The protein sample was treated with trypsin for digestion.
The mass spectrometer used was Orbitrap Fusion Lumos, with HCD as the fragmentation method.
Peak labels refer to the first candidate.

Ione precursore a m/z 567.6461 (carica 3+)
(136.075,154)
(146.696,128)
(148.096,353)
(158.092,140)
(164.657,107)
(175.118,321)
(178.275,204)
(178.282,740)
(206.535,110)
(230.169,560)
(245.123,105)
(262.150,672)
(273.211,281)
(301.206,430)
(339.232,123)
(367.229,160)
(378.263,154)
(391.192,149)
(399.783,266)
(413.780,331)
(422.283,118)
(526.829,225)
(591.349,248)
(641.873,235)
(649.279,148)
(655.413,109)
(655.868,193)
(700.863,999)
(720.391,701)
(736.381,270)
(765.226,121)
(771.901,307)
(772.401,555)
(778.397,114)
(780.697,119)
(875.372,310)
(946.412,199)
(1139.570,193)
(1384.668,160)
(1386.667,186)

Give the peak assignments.
175.118 -> y1 +R; 262.150 -> y2 +S; 391.192 -> y3 +E; 649.279 -> y5 +EE; 875.372 -> y7 +PE; 946.412 -> y8 +A; 700.863 -> y10++ +PK[TMT6plex]; 301.206 -> b1 +[TMT6plex]-A; 378.263 -> b3++ +PK[TMT6plex]; 413.780 -> b4++ +A; 526.829 -> b6++ +PE; 591.349 -> b7++ +E; 655.868 -> b8++ +E; 720.391 -> b9++ +E; 158.092 -> y1-NH3; 245.123 -> y2-NH3; 273.211 -> a1; 230.169 -> whole tag

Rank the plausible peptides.
- [TMT6plex]-APK[TMT6plex]APEEEESR (confidence 99%)